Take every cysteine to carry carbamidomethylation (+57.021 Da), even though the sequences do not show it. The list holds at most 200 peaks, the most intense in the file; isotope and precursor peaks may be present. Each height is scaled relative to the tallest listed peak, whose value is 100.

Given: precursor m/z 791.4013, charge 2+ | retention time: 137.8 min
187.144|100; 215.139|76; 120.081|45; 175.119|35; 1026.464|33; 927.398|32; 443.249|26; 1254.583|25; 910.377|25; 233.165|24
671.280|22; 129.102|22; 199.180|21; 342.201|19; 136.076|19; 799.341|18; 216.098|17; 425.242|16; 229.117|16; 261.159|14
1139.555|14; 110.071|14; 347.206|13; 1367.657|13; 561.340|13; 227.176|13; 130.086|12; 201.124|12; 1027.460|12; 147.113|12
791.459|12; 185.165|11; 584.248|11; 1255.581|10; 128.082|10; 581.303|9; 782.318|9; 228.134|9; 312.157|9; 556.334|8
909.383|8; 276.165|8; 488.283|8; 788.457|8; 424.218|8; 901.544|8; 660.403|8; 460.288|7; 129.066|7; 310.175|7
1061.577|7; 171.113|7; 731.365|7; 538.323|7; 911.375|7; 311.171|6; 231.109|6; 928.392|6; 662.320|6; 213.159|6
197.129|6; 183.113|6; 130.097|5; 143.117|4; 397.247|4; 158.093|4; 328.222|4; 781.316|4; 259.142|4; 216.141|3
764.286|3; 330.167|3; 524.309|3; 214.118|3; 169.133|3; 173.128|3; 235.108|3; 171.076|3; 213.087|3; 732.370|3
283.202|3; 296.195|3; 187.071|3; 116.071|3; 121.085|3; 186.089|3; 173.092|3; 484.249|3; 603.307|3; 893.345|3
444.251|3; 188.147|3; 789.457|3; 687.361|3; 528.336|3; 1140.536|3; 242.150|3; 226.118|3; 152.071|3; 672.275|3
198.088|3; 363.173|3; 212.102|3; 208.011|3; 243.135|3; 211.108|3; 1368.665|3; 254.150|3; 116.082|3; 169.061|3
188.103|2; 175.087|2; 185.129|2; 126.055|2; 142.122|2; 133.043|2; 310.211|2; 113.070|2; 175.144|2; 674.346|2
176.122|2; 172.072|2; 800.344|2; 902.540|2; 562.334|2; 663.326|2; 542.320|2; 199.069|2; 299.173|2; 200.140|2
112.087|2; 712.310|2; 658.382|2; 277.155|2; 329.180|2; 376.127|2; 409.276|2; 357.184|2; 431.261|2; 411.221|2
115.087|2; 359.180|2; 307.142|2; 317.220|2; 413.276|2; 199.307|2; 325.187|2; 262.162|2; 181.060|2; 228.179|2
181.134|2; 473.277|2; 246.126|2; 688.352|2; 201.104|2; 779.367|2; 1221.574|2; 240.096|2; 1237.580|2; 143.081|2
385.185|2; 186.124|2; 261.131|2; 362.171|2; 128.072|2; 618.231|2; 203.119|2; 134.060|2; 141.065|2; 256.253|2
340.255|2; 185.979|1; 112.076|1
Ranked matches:
#1 TLLDLVQQSCNYK | 0.99
Molecular formula: C68H112N18O23S
Precursor error: +0.8 ppm
Explained intensity: 57%
Bond coverage: 11 of 12
Protein: NHP2-like protein 1 (SNU13, B5FZ04)
Species: Taeniopygia guttata
Fragment assignments:
mz,ion
129.102,y(1)-H2O
130.086,y(1)-NH3
133.043,imm C(cam)
136.076,imm Y
147.113,y(1)
185.165,LV-CO internal
187.144,a(2)
188.103,QS-CO internal
188.147,a(2) 13C
197.129,b(2)-H2O
198.088,QS-H2O internal
199.180,LL-CO internal
200.140,VQ-CO internal
201.124,LD-CO internal
213.159,LV internal
215.139,b(2)
216.098,QS internal
216.141,b(2) 13C
227.176,LL internal
228.134,VQ internal
228.179,LL internal 13C
229.117,LD internal
310.175,y(2)
310.211,b(3)-H2O
328.222,b(3)
342.201,LLD internal
376.127,QSC internal
424.218,y(3)
425.242,b(4)-H2O
443.249,b(4)
444.251,b(4) 13C
528.336,a(5)
538.323,b(5)-H2O
556.334,b(5)
584.248,y(4)
671.280,y(5)
782.318,y(6)-NH3
799.341,y(6)
800.344,y(6) 13C
909.383,y(7)-H2O
910.377,y(7)-NH3
911.375,y(7)-NH3 13C
927.398,y(7)
1026.464,y(8)
1027.460,y(8) 13C
1139.555,y(9)
1254.583,y(10)
1255.581,y(10) 13C
1367.657,y(11)
1368.665,y(11) 13C

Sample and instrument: The sample is from Taeniopygia guttata. Conditions of this sample: run type: fraction series; extract: RIPA buffer protein extract, SDS-PAGE in-gel tryptic digest. Protease for the digest: trypsin. Spectra were recorded on Q Exactive using HCD fragmentation.